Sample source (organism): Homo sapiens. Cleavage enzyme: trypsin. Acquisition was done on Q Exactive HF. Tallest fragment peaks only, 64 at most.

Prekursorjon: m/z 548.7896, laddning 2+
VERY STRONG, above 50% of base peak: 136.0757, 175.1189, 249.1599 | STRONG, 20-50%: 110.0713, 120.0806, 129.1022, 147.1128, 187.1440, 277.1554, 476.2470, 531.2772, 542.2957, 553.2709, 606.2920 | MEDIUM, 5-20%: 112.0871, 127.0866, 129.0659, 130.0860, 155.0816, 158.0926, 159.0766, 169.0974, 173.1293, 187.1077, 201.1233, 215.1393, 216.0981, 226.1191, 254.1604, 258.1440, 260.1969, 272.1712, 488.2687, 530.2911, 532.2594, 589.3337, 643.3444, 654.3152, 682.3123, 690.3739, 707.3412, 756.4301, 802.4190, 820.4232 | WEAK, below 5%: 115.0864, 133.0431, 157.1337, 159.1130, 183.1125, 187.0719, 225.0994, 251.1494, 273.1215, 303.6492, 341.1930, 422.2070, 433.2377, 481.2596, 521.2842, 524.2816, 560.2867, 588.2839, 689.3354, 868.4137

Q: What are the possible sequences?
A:
  YLLTPSM[Oxidation]QK	0.99

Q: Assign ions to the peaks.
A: 129.1022 -> y1-H2O, 130.0860 -> y1-NH3, 136.0757 -> Y immonium, 147.1128 -> y1, 249.1599 -> a2, 258.1440 -> y2-NH3, 277.1554 -> b2, 303.6492 -> y5(2+), 422.2070 -> y3, 542.2957 -> y5-CH4SO, 588.2839 -> y5-H2O, 606.2920 -> y5, 643.3444 -> y6-CH4SO, 689.3354 -> y6-H2O, 707.3412 -> y6, 756.4301 -> y7-CH4SO, 802.4190 -> y7-H2O, 820.4232 -> y7

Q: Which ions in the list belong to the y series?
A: y1, y3, y5, y6 and y7.

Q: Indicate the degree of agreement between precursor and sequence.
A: The calculated m/z comes out at 548.7890, for an error of +1.1 ppm.

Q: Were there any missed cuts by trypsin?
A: No site was missed.

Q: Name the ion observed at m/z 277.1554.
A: That peak, m/z 277.1554, is b2: the first 2 residues (YL), charge 1+.